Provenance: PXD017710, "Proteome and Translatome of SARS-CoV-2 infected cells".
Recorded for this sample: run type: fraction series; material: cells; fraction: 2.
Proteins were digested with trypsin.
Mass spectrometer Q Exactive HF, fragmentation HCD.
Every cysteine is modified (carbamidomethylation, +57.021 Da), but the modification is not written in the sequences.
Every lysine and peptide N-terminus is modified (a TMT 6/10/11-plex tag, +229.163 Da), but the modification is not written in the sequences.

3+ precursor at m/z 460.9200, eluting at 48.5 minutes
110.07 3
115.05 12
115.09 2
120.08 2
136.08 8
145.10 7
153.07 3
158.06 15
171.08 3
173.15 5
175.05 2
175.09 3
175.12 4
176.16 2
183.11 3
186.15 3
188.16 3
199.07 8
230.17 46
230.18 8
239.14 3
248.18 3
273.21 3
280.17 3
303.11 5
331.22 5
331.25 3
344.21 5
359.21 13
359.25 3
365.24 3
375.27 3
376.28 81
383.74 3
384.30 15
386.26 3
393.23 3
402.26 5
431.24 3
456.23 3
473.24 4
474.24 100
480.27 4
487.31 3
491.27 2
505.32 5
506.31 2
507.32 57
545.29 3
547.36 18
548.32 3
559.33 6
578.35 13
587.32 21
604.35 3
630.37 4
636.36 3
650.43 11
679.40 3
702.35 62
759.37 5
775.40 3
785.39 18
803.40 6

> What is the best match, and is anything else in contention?
EDIDTAMK, high, 99%

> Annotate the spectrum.
y1 +K at 376.28 | y2 +M at 507.32 | y3 +A at 578.35 | y4 +T at 679.40 | b1 +E at 359.21 | b2 +D at 474.24 | b3 +I at 587.32 | b4 +D at 702.35 | b5 +T at 803.40 | y1-NH3 at 359.25 | b2-H2O at 456.23 | b5-H2O at 785.39 | a1 at 331.22 | a3 at 559.33 | a5 at 775.40 | whole tag at 230.17